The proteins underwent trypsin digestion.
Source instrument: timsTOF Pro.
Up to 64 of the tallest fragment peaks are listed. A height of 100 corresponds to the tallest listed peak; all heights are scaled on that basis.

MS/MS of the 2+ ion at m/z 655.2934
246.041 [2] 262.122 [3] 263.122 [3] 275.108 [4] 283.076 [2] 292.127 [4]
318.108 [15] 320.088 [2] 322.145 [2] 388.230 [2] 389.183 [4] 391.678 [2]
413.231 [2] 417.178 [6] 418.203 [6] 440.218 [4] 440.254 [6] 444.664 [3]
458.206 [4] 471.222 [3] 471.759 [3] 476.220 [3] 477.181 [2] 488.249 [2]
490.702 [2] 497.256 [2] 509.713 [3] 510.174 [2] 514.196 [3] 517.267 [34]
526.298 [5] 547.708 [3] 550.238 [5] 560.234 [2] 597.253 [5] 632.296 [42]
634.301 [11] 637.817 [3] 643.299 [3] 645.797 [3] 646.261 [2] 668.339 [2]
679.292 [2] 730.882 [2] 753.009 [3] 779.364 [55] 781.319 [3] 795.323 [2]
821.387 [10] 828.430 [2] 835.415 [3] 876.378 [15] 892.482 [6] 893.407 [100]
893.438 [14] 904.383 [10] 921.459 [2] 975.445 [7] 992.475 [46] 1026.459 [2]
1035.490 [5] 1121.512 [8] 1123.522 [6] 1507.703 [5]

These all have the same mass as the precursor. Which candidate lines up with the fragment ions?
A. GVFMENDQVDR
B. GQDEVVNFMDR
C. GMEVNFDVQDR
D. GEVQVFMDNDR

C

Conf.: 0.99
Ion assignments:
418.203  y3 +QDR
517.267  y4 +V
632.296  y5 +D
779.364  y6 +F
893.407  y7 +N
992.475  y8 +V
1121.512  y9 +E
318.108  b3 +GME
417.178  b4 +V
876.378  y7-NH3
975.445  y8-NH3
514.196  b5-NH3
389.183  a4